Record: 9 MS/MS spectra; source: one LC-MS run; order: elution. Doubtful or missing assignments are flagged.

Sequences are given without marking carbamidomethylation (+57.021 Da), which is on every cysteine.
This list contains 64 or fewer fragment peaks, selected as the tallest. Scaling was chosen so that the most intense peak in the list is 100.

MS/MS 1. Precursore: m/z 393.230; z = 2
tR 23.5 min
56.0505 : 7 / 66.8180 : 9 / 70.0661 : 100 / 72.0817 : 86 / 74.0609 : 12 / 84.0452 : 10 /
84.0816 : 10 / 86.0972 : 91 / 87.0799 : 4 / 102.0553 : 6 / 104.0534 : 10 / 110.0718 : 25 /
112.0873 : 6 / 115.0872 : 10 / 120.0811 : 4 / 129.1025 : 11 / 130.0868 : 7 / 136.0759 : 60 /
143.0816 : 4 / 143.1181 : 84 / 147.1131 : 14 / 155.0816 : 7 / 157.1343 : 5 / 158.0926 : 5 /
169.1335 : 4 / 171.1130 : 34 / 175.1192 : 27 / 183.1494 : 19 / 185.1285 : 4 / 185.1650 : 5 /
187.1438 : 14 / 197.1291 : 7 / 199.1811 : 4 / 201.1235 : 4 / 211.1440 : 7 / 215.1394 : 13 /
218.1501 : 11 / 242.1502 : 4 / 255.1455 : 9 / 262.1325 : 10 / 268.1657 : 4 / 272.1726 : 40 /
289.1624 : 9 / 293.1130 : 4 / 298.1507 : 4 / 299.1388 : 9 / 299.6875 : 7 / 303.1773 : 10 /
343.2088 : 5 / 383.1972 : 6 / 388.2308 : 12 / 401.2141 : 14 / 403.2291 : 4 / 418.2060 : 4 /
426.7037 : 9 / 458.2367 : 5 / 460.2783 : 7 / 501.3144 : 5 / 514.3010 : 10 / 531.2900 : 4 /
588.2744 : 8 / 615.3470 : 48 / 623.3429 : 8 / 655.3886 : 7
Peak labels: [(70.0661, "P immonium"), (72.0817, "V immonium"), (74.0609, "T immonium"), (84.0452, "E-H2O immonium"), (86.0972, "L/I immonium"), (102.0553, "E immonium"), (112.0873, "R-NH3 immonium"), (143.1181, "a2"), (158.0926, "y1-NH3"), (171.1130, "b2"), (175.1192, "y1"), (187.1438, "internal-TL-CO"), (197.1291, "internal-TL-H2O"), (201.1235, "internal-VT"), (215.1394, "internal-TL"), (255.1455, "y2-NH3"), (272.1726, "y2"), (401.2141, "y3"), (514.3010, "y4"), (615.3470, "y5")]
Top candidate: AVTLEPR (80%) or something unlisted (20%)

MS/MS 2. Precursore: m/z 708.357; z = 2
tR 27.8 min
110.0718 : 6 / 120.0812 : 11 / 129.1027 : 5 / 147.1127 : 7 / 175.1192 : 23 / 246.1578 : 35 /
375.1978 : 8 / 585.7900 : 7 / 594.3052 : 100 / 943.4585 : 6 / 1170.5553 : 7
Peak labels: [(175.1192, "y1"), (246.1578, "y2"), (375.1978, "y3"), (585.7900, "b10++"), (594.3052, "y10++"), (1170.5553, "b10")]
Top candidate: IDPIRETTDEAR (75%) or something unlisted (25%)

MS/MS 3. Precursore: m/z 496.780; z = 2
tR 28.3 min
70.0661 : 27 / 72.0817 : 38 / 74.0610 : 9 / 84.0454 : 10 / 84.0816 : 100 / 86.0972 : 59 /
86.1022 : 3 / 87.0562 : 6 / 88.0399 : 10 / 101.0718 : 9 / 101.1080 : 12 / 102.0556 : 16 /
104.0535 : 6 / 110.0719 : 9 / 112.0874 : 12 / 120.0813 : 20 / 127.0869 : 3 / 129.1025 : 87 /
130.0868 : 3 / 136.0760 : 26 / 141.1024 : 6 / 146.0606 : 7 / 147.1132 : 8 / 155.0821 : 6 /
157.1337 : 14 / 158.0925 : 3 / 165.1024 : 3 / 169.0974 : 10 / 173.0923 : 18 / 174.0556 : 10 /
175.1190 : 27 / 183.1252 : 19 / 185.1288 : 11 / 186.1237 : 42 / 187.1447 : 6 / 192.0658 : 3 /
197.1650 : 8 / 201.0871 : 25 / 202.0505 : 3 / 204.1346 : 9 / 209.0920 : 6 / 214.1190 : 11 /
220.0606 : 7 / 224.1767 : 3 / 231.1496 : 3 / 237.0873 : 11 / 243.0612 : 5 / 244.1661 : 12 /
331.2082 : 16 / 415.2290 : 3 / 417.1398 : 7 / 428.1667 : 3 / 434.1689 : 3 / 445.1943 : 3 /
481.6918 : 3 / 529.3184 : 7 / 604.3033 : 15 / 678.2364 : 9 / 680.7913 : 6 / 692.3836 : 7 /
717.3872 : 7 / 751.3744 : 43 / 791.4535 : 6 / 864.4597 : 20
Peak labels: [(72.0817, "V immonium"), (74.0610, "T immonium"), (84.0816, "K-NH3 immonium"), (86.0972, "L/I immonium"), (88.0399, "D immonium"), (101.1080, "a1"), (112.0874, "R-NH3 immonium"), (120.0813, "F immonium"), (158.0925, "y1-NH3"), (175.1190, "y1"), (224.1767, "b2-H2O"), (331.2082, "y3"), (529.3184, "b5-H2O"), (604.3033, "y6"), (751.3744, "y7"), (864.4597, "y8")]
Top candidate: KLFGTDGVR (95%)

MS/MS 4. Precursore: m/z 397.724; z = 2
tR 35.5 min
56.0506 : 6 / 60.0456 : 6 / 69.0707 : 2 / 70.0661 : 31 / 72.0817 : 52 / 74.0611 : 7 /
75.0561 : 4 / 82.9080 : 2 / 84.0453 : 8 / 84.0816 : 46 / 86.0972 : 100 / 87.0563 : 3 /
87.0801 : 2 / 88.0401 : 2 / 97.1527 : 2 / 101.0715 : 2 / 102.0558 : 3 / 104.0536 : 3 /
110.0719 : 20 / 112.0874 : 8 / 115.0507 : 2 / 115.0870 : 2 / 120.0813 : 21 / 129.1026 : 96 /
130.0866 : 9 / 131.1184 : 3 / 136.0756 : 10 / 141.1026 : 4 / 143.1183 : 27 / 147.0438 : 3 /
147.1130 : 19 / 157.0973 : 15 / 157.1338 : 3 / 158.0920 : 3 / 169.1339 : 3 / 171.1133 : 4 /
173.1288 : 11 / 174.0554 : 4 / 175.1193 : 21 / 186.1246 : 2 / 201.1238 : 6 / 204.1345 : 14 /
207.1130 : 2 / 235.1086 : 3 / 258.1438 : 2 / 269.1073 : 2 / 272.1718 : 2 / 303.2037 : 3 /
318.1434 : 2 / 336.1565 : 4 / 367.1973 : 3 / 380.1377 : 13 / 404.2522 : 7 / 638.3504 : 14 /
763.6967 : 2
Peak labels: [(60.0456, "S immonium"), (72.0817, "V immonium"), (74.0611, "T immonium"), (84.0816, "K-NH3 immonium"), (120.0813, "F immonium"), (129.1026, "a2"), (130.0866, "y1-NH3"), (147.1130, "y1"), (157.0973, "b2"), (186.1246, "y2-H2O"), (204.1345, "y2"), (258.1438, "internal-TVG"), (303.2037, "y3"), (318.1434, "internal-SFT-H2O"), (336.1565, "internal-SFT"), (404.2522, "y4"), (638.3504, "y6")]
Top candidate: GVSFTVGK (80%) or something unlisted (20%)

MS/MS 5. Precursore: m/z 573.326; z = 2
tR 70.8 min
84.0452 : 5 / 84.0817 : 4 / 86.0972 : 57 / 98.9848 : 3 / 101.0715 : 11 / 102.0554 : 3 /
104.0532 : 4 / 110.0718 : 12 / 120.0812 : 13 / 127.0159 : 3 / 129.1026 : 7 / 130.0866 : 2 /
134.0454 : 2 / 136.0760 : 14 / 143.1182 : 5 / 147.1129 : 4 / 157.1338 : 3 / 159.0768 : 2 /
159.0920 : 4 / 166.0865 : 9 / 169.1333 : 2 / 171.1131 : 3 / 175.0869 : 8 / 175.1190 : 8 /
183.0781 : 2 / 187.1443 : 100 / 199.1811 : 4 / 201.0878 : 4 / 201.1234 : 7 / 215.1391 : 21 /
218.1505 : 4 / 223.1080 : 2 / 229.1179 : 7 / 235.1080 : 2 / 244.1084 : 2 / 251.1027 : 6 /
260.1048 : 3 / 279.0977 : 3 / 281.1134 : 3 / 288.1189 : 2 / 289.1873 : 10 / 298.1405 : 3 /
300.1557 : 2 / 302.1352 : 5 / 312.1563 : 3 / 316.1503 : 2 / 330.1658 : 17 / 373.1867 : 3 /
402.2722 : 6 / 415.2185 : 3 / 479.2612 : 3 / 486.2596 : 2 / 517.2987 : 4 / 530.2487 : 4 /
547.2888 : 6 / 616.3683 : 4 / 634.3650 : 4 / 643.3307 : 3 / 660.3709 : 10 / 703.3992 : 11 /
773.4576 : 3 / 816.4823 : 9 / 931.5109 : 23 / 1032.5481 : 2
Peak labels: [(84.0817, "K-NH3 immonium"), (86.0972, "L/I immonium"), (129.1026, "y1-H2O"), (130.0866, "y1-NH3"), (147.1129, "y1"), (187.1443, "a2"), (201.1234, "y2-NH3"), (215.1391, "b2"), (218.1505, "y2"), (229.1179, "internal-LD"), (289.1873, "y3"), (298.1405, "internal-DLS-H2O"), (300.1557, "internal-DIA"), (302.1352, "internal-SVD"), (312.1563, "b3-H2O"), (316.1503, "internal-DLS"), (330.1658, "b3"), (402.2722, "y4"), (415.2185, "internal-DLSV"), (517.2987, "y5"), (616.3683, "y6"), (703.3992, "y7"), (816.4823, "y8"), (931.5109, "y9")]
Top candidate: TLDLSVDIAAK (90%)

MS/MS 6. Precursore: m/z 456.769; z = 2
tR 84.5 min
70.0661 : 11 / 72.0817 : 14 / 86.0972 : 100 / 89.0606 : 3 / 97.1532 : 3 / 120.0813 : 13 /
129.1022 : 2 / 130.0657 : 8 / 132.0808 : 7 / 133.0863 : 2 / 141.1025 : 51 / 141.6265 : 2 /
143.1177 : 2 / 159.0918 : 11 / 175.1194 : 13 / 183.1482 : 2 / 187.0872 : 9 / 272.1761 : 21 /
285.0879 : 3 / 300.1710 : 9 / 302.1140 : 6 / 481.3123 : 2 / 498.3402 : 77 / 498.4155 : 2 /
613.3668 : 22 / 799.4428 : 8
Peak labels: [(70.0661, "P immonium"), (86.0972, "L/I immonium"), (159.0918, "W immonium"), (175.1194, "y1"), (272.1761, "a2"), (300.1710, "b2"), (302.1140, "internal-WD"), (481.3123, "y4-NH3"), (498.3402, "y4"), (613.3668, "y5"), (799.4428, "y6")]
Top candidate: LWDPLLR (70%) or something unlisted (30%)

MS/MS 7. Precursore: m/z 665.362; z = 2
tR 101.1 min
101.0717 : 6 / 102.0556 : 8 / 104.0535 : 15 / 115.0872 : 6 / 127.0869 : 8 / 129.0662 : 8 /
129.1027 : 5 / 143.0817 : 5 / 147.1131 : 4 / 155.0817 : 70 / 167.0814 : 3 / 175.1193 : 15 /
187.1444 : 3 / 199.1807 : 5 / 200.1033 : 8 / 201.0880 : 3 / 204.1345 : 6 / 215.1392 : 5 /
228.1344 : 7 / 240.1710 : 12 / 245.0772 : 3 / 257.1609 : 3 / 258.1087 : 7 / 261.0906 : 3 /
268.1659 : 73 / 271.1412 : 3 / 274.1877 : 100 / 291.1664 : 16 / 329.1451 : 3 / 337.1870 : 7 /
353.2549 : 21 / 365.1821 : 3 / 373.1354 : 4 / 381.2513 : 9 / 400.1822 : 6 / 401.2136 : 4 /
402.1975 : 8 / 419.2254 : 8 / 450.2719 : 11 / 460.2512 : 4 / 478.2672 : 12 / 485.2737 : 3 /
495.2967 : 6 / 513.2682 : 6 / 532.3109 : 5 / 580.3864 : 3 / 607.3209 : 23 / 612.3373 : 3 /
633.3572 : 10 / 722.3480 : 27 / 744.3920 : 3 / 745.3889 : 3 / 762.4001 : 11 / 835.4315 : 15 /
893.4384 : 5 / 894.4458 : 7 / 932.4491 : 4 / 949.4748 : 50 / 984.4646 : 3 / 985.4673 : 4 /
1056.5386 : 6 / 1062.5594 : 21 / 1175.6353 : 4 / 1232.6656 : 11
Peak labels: [(127.0869, "a2"), (155.0817, "b2"), (175.1193, "y1"), (228.1344, "internal-IN"), (240.1710, "a3"), (257.1609, "y2-NH3"), (268.1659, "b3"), (274.1877, "y2"), (353.2549, "a4"), (381.2513, "b4"), (460.2512, "y4"), (478.2672, "b5-NH3"), (495.2967, "b5"), (607.3209, "y5"), (722.3480, "y6"), (835.4315, "y7"), (932.4491, "y8-NH3"), (949.4748, "y8"), (1056.5386, "b10"), (1062.5594, "y9"), (1175.6353, "y10"), (1232.6656, "y11")]
Top candidate: PGLINLDFADVR (90%)
Likely co-fragmented peptide: AAGAEIVGAEDLMETIQSGK, charge 3, m/z 664.00; its peaks: b2 143.0817, y1 147.1131, b3 200.1033, y2 204.1345, b4 271.1412, y3 291.1664, b5 400.1822, y4 419.2254, b6 513.2682, y5 532.3109, b7 612.3373, y6 633.3572, y7 762.4001, y8 893.4384, b11 984.4646

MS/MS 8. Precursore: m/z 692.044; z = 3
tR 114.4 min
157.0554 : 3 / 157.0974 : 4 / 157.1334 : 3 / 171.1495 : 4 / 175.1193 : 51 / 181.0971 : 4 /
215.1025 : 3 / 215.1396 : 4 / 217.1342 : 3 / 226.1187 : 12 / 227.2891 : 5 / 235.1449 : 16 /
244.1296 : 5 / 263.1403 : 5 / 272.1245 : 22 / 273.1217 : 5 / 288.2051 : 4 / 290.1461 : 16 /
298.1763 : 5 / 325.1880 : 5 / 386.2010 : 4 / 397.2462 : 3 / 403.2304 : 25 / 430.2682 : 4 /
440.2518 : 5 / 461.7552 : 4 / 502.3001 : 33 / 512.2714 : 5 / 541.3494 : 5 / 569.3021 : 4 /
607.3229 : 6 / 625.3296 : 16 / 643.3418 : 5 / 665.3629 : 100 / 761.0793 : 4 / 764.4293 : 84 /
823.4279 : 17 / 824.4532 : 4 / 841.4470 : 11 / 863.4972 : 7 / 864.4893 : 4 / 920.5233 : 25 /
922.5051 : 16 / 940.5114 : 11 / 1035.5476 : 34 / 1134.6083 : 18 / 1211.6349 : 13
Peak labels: [(157.0974, "b2"), (175.1193, "y1"), (215.1396, "internal-TI"), (226.1187, "b3-H2O"), (235.1449, "internal-VY-CO"), (244.1296, "b3"), (263.1403, "internal-VY"), (273.1217, "y2-NH3"), (290.1461, "y2"), (298.1763, "internal-PTV"), (386.2010, "y3-NH3"), (397.2462, "internal-PTVV"), (403.2304, "y3"), (440.2518, "b5-H2O"), (502.3001, "y4"), (625.3296, "b8-H2O"), (643.3418, "b8"), (665.3629, "y5"), (764.4293, "y6"), (823.4279, "b10-H2O"), (841.4470, "b10"), (863.4972, "y7"), (920.5233, "y8"), (922.5051, "b11-H2O"), (940.5114, "b11")]
Top candidate: VGSTIGGAPTVVNGVVYVLDR at M+1 (90%)

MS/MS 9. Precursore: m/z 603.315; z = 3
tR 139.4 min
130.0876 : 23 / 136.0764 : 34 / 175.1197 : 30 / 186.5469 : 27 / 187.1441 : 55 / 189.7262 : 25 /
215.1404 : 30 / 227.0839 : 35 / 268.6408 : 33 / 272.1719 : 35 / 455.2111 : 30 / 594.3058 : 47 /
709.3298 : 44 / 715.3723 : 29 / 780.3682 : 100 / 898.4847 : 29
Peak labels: [(130.0876, "y1-NH3"), (187.1441, "internal-TI-CO"), (215.1404, "internal-TI"), (455.2111, "internal-PELD"), (594.3058, "y5"), (709.3298, "y6"), (715.3723, "b6"), (780.3682, "y7")]
Top candidate: FPELDLVTIADFGGWK (90%)

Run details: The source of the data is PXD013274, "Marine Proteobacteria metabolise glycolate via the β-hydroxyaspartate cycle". Sample from Paracoccus denitrificans PD1222. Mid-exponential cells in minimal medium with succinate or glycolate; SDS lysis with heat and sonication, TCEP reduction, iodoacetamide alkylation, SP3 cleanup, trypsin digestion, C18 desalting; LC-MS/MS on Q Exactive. Recorded for this sample: strain: PD1222; material: cells; time: mid-exponential phase; extract: SDS lysate, tryptic peptides (SP3). Enzyme used for proteolysis: trypsin. Instrument of acquisition: Q Exactive.